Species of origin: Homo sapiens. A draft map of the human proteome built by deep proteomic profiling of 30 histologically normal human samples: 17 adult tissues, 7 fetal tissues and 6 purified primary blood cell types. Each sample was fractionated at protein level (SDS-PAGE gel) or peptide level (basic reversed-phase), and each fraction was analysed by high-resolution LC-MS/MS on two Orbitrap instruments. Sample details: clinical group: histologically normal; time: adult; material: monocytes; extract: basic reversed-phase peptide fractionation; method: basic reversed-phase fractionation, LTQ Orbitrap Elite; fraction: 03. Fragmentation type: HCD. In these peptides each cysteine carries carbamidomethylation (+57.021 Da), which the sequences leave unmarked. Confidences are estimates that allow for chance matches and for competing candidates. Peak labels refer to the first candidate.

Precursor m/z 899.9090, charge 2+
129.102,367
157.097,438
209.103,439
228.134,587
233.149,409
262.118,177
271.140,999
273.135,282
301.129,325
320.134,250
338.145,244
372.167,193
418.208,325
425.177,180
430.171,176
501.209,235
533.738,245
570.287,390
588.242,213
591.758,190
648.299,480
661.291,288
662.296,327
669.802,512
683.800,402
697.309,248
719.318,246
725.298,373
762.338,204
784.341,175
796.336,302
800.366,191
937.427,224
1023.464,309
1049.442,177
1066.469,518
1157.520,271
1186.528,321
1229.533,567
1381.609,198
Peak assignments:
233.149 y2 +TI
570.287 y5 +HAE
1157.520 y10
1381.609 y12 +SH
157.097 b1 +(+43.01)-L
271.140 b2 +N
418.208 b3 +F
800.366 b7
937.427 b8 +H
1066.469 b9 +E
533.738 b9(2+)
1229.533 b10 +Y
683.800 b11(2+) +H
719.318 b12(2+) +A
1049.442 b9-NH3
129.102 a1
209.103 int. HA
262.118 int. NF
273.135 int. YH-CO
301.129 int. YH
320.134 int. HAE-H2O
338.145 int. HAE
372.167 int. FSH
425.177 int. GTHE
430.171 int. HEY
501.209 int. EYHA
Assignment: (+43.01)-LNFSHGTHEYHAETI - 0.99
Mods: carbamylation on the N-terminus; Elemental formula: C79H111N23O26; Mass error: -2.0 ppm; Backbone bonds with an ion: 11 of 14; From protein: Pyruvate kinase PKM (PKM, P14618); Residues: 74-88; Protein's organism: Homo sapiens